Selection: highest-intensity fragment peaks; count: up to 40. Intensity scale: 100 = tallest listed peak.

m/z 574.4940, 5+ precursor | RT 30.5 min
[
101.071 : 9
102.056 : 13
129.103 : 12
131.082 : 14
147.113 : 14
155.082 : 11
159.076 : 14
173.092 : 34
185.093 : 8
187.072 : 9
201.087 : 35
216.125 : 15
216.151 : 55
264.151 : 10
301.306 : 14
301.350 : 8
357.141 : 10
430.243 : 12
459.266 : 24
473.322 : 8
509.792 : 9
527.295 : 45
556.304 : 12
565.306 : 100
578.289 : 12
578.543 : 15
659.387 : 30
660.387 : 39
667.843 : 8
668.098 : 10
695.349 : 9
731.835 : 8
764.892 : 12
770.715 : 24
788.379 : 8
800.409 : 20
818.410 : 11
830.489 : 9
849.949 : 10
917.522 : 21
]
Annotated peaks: {"430.243": "y4", "527.295": "y5 +P", "264.151": "y5^2", "764.892": "y16^2", "800.409": "y17^2 +A", "849.949": "y18^2 +V", "201.087": "b2 +AE", "173.092": "a2", "101.071": "imm. Q", "102.056": "imm. E"}
Best match: AEMLQRQQGQVAGARGPHGGPSQPTGPR, 60%
Measured neutral mass: 2867.434 Da

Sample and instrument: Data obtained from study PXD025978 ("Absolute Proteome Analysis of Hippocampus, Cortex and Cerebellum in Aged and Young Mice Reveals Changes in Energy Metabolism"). Sample from Mus musculus. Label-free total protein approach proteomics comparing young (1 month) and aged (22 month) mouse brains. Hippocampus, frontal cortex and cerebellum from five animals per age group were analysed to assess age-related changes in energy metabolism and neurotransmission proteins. Conditions of this sample: strain: C57BL/10J; extract: SDS lysate, MED FASP LysC and trypsin digest. Proteins were digested with trypsin. Run on Q Exactive HF, fragmented with HCD.